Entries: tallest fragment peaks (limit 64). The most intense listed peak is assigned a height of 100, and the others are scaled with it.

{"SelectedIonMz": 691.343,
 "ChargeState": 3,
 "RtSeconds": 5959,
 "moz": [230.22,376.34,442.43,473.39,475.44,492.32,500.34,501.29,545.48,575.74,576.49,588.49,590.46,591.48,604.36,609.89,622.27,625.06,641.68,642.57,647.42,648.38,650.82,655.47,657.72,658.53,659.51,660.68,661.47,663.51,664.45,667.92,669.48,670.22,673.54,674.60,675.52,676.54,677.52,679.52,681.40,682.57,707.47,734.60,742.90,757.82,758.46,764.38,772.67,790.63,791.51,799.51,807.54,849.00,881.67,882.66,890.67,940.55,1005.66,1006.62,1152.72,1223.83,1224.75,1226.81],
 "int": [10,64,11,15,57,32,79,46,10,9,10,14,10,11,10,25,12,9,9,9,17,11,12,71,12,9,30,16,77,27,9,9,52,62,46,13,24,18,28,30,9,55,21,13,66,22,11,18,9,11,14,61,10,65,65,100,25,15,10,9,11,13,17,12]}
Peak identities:
y1: 376.34
y2: 475.44
b2: 492.32
y3: 588.49
b9(2+) or y4-H2O: 641.68
y4: 659.51
y4 M+1: 660.68
b10(2+): 707.47
b11(2+): 742.90
y5: 790.63
b12(2+): 799.51
b13(2+): 849.00
Leading candidate: [TMT6plex]-DM[Oxidation]QPSM[Oxidation]ESDMALVK[TMT6plex] - 45%; or [TMT6plex]-DMQPSM[Oxidation]ESDM[Oxidation]ALVK[TMT6plex] - 30%; or [TMT6plex]-DM[Oxidation]QPSMESDM[Oxidation]ALVK[TMT6plex] - 10%
Organism: Homo sapiens

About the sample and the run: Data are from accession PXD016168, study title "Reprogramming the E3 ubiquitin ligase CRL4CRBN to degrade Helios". Species of origin: Homo sapiens. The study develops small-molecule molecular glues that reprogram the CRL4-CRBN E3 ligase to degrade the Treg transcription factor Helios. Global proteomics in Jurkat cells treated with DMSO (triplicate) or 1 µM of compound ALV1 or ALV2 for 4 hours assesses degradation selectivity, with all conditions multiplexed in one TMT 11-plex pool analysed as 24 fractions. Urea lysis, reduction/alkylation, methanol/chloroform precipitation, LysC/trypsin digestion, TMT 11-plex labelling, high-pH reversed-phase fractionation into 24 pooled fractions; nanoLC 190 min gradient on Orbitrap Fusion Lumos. Experimental condition: run type: fraction series; strain: Jurkat; material: cells; health: T-cell acute lymphoblastic leukemia cell line; time: 4 hours; tmt channels: vehicle (DMSO) x3, ALV1 1 µM, ALV2 1 µM; fraction: 19. The enzyme used for digestion was trypsin. Recorded with CID fragmentation (instrument: Orbitrap Fusion Lumos). Fragments were measured at unit resolution, so match them within 0.5 m/z.